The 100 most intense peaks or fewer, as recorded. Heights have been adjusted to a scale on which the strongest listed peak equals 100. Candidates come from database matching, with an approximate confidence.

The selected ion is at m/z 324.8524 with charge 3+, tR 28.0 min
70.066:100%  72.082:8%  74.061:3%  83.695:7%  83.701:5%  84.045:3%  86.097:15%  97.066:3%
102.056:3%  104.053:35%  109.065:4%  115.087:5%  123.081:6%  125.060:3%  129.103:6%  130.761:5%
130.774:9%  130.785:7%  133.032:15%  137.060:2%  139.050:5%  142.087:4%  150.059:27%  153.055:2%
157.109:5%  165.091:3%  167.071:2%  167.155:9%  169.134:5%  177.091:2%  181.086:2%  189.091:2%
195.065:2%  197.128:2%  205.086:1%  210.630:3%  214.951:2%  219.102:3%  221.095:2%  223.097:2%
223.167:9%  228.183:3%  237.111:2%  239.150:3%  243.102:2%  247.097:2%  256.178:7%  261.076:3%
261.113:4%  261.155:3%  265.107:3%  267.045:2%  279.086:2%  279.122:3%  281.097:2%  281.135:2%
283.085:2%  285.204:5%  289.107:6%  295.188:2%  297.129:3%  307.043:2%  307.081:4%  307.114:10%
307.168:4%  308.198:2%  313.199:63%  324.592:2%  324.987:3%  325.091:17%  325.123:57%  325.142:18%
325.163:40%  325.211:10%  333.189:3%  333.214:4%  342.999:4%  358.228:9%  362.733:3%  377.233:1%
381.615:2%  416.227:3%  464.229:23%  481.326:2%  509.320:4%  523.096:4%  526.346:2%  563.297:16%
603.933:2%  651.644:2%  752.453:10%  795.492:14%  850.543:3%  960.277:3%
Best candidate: RVGPVRSAM
Match confidence: confident
Mass error: +2.0 ppm; Explained intensity: 43%; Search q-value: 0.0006; Protein: Tribbles homolog 1 (TRIB1, Q96RU8); Species: Homo sapiens; Order not fixed by the main ion series: R1-V2
Peaks accounted for:
y1 +M	150.059
y2 +A	221.095
y4 +RS	464.229
y5 +V	563.297
b2 +RV	256.178
b3 +G	313.199
b5 +PV	509.320
b6^2 +R	333.214
b7 +S	752.453
b2-17	239.150
b3-18	295.188
a2	228.183
a3	285.204
a5	481.326
int PV-28	169.134
int PV	197.128
imm(P)	70.066
imm(V)	72.082
imm(M)	104.053

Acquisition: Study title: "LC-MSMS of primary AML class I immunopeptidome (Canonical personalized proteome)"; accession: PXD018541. Source species: Homo sapiens. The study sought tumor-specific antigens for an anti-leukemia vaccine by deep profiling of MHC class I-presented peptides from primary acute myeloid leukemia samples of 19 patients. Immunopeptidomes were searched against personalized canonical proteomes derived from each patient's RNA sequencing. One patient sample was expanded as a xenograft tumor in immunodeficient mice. Recorded for this sample: material: leukemic blasts; clinical group: acute myeloid leukemia; extract: MHC class I peptides. The samples were not digested with a protease. MS used: Q Exactive HF.